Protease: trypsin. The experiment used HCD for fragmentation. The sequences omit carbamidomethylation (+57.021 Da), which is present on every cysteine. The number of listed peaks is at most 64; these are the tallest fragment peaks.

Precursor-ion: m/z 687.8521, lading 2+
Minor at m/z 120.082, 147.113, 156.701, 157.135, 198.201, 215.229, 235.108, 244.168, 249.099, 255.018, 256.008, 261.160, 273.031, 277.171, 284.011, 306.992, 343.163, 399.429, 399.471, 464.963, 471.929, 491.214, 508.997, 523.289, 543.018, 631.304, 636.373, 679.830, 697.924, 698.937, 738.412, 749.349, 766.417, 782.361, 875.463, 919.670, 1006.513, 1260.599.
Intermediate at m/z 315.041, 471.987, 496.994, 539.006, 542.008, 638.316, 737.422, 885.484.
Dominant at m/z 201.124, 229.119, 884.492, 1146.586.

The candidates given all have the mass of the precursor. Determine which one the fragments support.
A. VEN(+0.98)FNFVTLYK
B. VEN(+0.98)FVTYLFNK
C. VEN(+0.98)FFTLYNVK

C, that is, VEN(+0.98)FFTLYNVK. b and y ions that find a matching peak: 6 for A, 7 for B and 9 for C.

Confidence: 99%
Annotation:
ion	m/z
y(1)	147.113
y(4)	523.289
y(5)	636.373
y(6)	737.422
y(7)	884.492
y(9)	1146.586
y(10)++	638.316
b(2)	229.119
b(4)	491.214
a(2)	201.124
F immonium	120.082